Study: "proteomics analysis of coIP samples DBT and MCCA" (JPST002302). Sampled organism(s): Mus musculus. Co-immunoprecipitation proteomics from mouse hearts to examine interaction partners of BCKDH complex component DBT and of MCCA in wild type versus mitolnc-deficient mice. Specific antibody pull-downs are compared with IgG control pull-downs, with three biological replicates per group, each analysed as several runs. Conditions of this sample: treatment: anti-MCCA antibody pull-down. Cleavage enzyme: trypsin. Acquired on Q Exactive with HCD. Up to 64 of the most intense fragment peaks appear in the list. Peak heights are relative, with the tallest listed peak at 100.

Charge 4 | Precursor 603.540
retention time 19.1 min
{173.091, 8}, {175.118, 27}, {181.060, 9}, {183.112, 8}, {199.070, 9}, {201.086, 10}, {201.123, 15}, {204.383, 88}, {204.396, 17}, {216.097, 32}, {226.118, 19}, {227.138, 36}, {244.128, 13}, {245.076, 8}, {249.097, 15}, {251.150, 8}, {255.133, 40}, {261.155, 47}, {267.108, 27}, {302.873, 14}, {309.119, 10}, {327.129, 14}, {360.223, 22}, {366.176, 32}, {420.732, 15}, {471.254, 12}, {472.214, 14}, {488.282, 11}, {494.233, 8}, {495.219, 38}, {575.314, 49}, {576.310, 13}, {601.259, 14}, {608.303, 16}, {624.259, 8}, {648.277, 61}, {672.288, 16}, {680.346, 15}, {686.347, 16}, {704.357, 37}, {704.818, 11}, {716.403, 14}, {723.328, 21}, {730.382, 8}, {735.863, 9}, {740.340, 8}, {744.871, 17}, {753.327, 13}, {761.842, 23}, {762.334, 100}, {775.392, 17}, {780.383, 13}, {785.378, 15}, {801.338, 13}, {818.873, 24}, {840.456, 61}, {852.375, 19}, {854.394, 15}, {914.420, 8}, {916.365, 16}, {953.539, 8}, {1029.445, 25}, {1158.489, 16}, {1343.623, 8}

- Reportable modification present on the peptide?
  Yes, report deamidation on Q2.

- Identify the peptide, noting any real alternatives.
    VQ(+0.98)HELDEAEERADIAESQVNK	strong, 95%

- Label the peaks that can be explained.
  173.091 is EA-CO internal, 201.086 is EA internal, 201.123 is a2+, 216.097 is SQ internal, 244.128 is y2-NH3+, 245.076 is DE internal, 261.155 is y2+, 267.108 is Q(+0.98)H internal, 360.223 is y3+, 366.176 is b3+, 471.254 is y4-NH3+, 472.214 is ERAD internal, 488.282 is y4+, 495.219 is b4+, 575.314 is y5+, 608.303 is b5+, 680.346 is y12++, 686.347 is y6-H2O+, 704.357 is y6+, 704.818 is b12++, 723.328 is b6+, 735.863 is y13-H2O++, 744.871 is y13++, 753.327 is b13-H2O++, 762.334 is b13++, 775.392 is y7+, 780.383 is y14++, 818.873 is b14++, 852.375 is b7+, 854.394 is b15++

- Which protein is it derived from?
  Myosin-6 (Myh6, Q02566), residues 1901 to 1921; it is shared, with other genes numbering 1.

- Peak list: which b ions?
  b3, b4, b5, b6, b7, b12, b13, b14 and b15.

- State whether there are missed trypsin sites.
  1, located after R11.

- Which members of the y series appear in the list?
  y2, y3, y4, y5, y6, y7, y12, y13 and y14.